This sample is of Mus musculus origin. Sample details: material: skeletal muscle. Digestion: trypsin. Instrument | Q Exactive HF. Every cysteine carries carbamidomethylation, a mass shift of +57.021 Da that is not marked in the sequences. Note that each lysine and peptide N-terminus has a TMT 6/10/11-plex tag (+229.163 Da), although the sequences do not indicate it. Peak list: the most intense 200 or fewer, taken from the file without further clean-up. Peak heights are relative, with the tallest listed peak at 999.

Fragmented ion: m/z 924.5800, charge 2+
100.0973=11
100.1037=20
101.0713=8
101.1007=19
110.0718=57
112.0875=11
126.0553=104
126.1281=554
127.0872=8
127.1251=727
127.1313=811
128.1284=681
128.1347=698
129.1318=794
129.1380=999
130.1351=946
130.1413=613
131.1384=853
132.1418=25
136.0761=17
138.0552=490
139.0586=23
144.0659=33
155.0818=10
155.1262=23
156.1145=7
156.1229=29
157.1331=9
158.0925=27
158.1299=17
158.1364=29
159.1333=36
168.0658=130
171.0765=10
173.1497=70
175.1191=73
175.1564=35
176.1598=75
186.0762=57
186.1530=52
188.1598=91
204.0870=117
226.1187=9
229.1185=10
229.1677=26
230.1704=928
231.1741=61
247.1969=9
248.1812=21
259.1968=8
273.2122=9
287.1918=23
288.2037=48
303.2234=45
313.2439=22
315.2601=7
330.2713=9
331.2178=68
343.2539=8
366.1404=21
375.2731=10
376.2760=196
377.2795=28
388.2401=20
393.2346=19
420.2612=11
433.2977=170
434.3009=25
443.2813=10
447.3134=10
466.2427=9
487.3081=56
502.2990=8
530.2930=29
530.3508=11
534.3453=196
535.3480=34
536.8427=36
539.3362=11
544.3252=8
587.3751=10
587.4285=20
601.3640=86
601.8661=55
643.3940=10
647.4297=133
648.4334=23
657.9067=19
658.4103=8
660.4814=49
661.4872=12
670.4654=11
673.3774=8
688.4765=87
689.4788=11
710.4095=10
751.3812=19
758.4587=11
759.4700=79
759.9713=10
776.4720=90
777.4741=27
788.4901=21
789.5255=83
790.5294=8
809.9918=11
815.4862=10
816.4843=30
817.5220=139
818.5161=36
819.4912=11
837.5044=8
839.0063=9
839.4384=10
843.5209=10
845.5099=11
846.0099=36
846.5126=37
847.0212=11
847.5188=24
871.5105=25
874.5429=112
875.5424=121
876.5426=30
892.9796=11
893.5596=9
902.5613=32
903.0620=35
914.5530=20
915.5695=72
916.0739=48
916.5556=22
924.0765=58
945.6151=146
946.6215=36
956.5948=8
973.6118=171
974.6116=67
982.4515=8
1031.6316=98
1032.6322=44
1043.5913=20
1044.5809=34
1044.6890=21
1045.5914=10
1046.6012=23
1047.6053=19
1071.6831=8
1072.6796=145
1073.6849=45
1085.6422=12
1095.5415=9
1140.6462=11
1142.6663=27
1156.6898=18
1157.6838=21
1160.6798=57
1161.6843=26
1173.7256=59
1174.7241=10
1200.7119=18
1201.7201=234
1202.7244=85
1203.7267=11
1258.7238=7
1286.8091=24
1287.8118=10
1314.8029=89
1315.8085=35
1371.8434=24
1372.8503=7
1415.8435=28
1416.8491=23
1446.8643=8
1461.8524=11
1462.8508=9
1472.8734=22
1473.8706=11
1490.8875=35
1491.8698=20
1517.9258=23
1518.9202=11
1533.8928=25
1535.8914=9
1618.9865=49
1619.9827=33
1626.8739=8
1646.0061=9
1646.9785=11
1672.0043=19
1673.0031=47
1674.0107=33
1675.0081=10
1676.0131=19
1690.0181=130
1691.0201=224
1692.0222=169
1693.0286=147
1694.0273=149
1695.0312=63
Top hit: TKEGVVEITGK (prob. 99%)
Formula: C74[13C]12H149N16[15N]3O24 | Theoretical neutral mass: 1847.1336 Da | Intensity explained: 75% | Bonds covered: 10 of 10 | From protein: Heat shock protein beta-1 (Hspb1, P14602) | Location: 117-127 | Taxon: Mus musculus | Measured neutral mass: 1847.145 Da
Labelled peaks: 129.14 reporter ion, 130.14 reporter ion, 230.17 cleaved tag, 131.14 reporter ion, 127.13 reporter ion, 129.13 reporter ion, 127.13 reporter ion, 128.13 reporter ion, 128.13 reporter ion, 130.14 reporter ion, 126.13 reporter ion, 1201.72 b(7)+, 534.35 y(3)+, 376.28 y(1)+, 973.61 b(5)+, 433.30 y(2)+, 945.62 a(5)+, 1072.68 b(6)+, 817.52 b(3)+, 647.43 y(4)+, 875.54 y(6)+, 874.54 b(4)+, 1031.63 y(8)+, 776.47 y(5)+, 1314.80 b(8)+, 688.48 b(2)+, 601.36 b(7)++, 1202.72 b(7)+ isotope, 789.53 a(3)+, 759.47 y(10)++, 915.57 prec-H2O++, 331.22 b(1)+, 974.61 b(5)+ isotope, 231.17 cleaved tag isotope, 1173.73 a(7)+, 1160.68 y(9)+, 487.31 b(5)++, 601.87 b(7)++ isotope, 660.48 a(2)+, 916.07 prec-H2O++ isotope, 1073.68 b(6)+ isotope, 303.22 a(1)+, 1032.63 y(8)+ isotope, 536.84 b(6)++, 946.62 a(5)+ isotope, 1315.81 b(8)+ isotope, 535.35 y(3)+ isotope, 876.54 y(6)+ isotope, 377.28 y(1)+ isotope, 1415.84 b(9)+, 777.47 y(5)+ isotope, 1142.67 y(9)-H2O+, 1161.68 y(9)+ isotope, 434.30 y(2)+ isotope, 132.14 reporter ion isotope, 1286.81 a(8)+, 648.43 y(4)+ isotope, 1517.93 y(10)+, 1416.85 b(9)+ isotope, 1472.87 b(10)+, 1044.69 a(6)+, 657.91 b(8)++, 661.49 a(2)+ isotope, 689.48 b(2)+ isotope, 1473.87 b(10)+ isotope, 758.46 y(5)-H2O+, 670.47 b(2)-H2O+, 1518.92 y(10)+ isotope, 1203.73 b(7)+ 2nd isotope, 643.39 int KEGV, 759.97 y(10)++ isotope, 229.12 int VE, 1174.72 a(7)+ isotope, 1287.81 a(8)+ isotope, 658.41 b(8)++ isotope, 790.53 a(3)+ isotope